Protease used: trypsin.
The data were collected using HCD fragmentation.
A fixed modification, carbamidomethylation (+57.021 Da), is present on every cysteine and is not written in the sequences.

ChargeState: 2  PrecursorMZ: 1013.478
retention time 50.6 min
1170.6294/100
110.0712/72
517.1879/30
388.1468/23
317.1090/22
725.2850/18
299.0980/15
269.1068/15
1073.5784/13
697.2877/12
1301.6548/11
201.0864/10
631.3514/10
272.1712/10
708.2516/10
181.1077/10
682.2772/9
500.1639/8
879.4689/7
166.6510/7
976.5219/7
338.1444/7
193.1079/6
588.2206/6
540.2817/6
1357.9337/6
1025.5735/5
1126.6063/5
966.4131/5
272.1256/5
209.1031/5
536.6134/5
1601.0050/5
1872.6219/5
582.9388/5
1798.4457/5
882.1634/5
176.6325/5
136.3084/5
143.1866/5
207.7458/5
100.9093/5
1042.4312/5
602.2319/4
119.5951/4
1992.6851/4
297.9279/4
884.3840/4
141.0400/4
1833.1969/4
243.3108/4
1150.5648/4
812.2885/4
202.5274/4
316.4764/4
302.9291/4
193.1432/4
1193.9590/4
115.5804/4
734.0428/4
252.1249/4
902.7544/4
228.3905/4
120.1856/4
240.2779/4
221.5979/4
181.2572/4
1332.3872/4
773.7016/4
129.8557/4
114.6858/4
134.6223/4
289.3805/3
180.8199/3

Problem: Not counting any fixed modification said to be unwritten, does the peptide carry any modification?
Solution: Yes, carbamylation on the N-terminus.

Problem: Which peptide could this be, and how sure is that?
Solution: (carb)-GSEAEAHMPPPFTPYVPR
Conf.: 99%

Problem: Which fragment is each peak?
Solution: 110.0712: imm H; 181.1077: int AH-CO; 201.0864: int EA; 209.1031: int AH; 269.1068: int HM; 272.1256: int AEA; 272.1712: y2; 299.0980: b3-H2O; 317.1090: b3; 338.1444: int EAH; 388.1468: b4; 517.1879: b5; 540.2817: int PPPFT; 588.2206: b6; 631.3514: y5; 697.2877: a7; 725.2850: b7; 879.4689: y7; 976.5219: y8; 1073.5784: y9; 1170.6294: y10; 1301.6548: y11

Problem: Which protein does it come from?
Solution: Mechanosensitive cation channel TMEM63A (TMEM63A, O94886), residues 738 to 755.

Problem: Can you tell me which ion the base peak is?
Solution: m/z 1170.6294, ion y10, the last 10 residues (PPPFTPYVPR), charge 1+.

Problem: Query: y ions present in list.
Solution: y2, y5, y7, y8, y9, y10 and y11.